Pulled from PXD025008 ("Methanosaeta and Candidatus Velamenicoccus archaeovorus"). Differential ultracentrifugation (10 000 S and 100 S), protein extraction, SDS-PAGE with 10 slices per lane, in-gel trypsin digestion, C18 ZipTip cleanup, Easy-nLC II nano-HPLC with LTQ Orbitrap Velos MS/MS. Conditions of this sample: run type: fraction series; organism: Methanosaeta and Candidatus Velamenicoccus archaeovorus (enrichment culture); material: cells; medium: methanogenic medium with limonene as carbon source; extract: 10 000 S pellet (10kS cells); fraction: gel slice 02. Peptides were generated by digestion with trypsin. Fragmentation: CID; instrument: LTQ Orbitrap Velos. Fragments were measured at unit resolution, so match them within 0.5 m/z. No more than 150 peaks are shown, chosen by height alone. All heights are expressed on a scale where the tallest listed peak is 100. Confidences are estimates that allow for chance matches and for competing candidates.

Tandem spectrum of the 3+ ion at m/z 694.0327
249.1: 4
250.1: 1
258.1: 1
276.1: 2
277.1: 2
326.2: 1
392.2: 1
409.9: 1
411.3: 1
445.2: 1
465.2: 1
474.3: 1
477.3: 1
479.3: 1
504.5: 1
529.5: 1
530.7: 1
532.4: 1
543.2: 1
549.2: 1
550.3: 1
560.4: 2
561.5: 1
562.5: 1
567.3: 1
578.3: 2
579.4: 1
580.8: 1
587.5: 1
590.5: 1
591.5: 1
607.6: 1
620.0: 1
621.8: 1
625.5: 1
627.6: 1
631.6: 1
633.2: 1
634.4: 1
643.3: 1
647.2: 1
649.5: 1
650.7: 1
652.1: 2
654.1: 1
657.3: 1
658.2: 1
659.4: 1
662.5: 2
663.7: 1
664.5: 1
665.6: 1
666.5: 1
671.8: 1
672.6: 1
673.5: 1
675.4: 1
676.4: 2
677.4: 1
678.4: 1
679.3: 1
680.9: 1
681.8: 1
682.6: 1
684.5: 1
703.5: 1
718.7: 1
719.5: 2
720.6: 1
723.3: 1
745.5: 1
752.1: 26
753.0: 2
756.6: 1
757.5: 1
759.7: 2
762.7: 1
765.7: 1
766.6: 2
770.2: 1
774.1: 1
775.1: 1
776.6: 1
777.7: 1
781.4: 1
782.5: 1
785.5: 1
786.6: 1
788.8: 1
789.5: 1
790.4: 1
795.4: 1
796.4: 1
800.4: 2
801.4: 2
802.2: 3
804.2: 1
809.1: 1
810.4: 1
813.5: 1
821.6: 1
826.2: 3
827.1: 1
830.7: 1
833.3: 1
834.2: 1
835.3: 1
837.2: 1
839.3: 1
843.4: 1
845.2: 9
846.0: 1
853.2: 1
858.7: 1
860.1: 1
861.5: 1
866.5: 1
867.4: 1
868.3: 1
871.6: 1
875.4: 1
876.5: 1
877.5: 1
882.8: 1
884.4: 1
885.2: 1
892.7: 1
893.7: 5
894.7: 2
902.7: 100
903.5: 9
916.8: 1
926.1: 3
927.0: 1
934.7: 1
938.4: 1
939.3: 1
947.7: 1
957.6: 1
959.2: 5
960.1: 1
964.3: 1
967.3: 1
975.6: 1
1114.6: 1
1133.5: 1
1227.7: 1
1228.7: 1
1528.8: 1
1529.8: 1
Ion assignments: 276.1 y2 +TR; 752.1 y13²⁺; 845.2 y15²⁺ +SV; 902.7 y16²⁺ +D; 959.2 y17²⁺ +I; 277.1 b2 +YI; 560.4 b5-H2O; 249.1 a2; 561.5 b5-H2O isotope
Best hit: YIDSVISEILEGKEIDTR [0.99]
Modified residues: none
Chemical formula: C91H150N22O33
Monoisotopic mass: 2079.0736 Da
Intensity explained: 52%
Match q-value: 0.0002
Neutral mass: 2079.076 Da
Order not fixed by the main ion series: S4-V5, I6-D16, T17-R18